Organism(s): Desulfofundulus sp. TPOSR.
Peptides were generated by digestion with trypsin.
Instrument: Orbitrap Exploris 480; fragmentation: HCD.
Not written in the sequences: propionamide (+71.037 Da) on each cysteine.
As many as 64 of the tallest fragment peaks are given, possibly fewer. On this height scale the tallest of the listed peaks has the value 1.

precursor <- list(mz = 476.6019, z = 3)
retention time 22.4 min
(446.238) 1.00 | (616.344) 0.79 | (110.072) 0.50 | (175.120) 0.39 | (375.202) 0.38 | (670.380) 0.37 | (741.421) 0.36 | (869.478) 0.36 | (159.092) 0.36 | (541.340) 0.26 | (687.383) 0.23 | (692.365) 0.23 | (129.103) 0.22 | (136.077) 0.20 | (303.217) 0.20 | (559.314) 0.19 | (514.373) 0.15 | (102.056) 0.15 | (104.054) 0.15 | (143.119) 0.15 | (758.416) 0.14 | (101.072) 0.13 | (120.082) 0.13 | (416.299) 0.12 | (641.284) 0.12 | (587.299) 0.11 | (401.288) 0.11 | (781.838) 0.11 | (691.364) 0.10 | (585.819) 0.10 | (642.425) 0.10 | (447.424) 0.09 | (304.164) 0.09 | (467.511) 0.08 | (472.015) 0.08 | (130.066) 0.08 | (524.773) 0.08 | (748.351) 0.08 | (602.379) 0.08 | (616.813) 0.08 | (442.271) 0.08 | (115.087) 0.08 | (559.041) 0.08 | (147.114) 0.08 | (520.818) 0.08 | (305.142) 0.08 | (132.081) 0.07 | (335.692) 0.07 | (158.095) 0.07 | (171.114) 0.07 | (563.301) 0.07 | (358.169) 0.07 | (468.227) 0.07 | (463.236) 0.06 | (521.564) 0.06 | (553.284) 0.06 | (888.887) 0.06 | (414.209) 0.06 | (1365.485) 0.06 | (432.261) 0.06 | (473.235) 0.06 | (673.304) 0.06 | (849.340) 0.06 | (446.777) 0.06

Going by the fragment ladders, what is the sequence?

Given a precursor m/z of 476.6019 and a charge of 3+, the neutral mass equals 1426.784 Da.

We read the y series from the C-terminus, starting from water plus a proton (19.018):
y1 175.120: +156.102 = R
y2 304.164: +129.044 = E
y3 375.202: +71.038 = A
y4 446.238: +71.036 = A
y6 616.344: +170.106 = a gap (could be A + V, or G + L/I, in either order)
y7 687.383: +71.039 = A
y8 758.416: +71.033 = A
Delta mass, final y ion to intact peptide (MH+): 669.38 = a stretch that the mass alone does not identify

b series, reading in from the N-terminus, initial value a proton (1.007):
b 442.271: +441.264 = a stretch that the mass alone does not identify
b 541.340: +99.069 = V
b 670.380: +129.040 = E
b 741.421: +71.041 = A
b 869.478: +128.057 = a gap (could be Q, or A + G, in either order)

Between the cleavages of b 869.478 and y 616.344, by the precursor mass: 57.02 = G
Between the cleavages of b 869.478 and y 446.238, by the precursor mass: 113.08 = L/I

Reading, N- to C-terminus: [441.264]VEAAGLAAER (unresolved stretches are given as masses). I and L are not distinguished.

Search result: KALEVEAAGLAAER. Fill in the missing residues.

KALE weighs 441.259, for the gap of 441.264.
Its calculated mass is 1426.778 Da, and the precursor gives 1426.784.

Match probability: 99%
Fragment matches:
| m/z | ion |
|---|---|
| 175.12 | y1 |
| 304.16 | y2 |
| 375.20 | y3 |
| 446.24 | y4 |
| 616.34 | y6 |
| 687.38 | y7 |
| 758.42 | y8 |
| 442.27 | b4 |
| 541.34 | b5 |
| 670.38 | b6 |
| 335.69 | b6(2+) |
| 741.42 | b7 |
| 869.48 | b9 |
| 158.10 | y1-NH3 |
| 358.17 | y3-NH3 |
| 143.12 | internal-GL-CO |
| 171.11 | internal-GL |
| 102.06 | Imm-E |